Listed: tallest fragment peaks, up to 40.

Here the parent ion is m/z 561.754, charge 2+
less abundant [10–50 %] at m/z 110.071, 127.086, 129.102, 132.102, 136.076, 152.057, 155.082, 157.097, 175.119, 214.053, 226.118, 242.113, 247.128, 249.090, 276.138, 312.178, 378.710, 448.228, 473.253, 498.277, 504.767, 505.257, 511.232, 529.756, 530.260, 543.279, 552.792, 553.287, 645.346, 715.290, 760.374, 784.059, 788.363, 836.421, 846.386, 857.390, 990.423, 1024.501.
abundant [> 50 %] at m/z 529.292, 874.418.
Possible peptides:
1. TM(ox)NDFSVHR (near certain)
Calculated mass: 1121.4924 Da
Protein match: Beta-adrenergic receptor kinase 1 (GRK2, P25098)
Protein positions: 187-195
Order not fixed by the main ion series: S6-V7
Peaks accounted for: 110.071 [immonium H], 175.119 [y(1)], 249.090 [b(2)], 312.178 [y(2)], 498.277 [y(4)], 511.232 [y(8)++], 529.756 [precursor-CH4SO++], 645.346 [y(5)], 760.374 [y(6)], 857.390 [y(7)-NH3], 874.418 [y(7)]

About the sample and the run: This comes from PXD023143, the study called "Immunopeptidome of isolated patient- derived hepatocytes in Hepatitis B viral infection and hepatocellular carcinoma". The material is from Homo sapiens. Sample details: extract: HLA-I bound peptides (immunoprecipitation). These peptides were analyzed without prior protease digestion. Mass spectrometer Orbitrap Fusion Lumos, fragmentation HCD.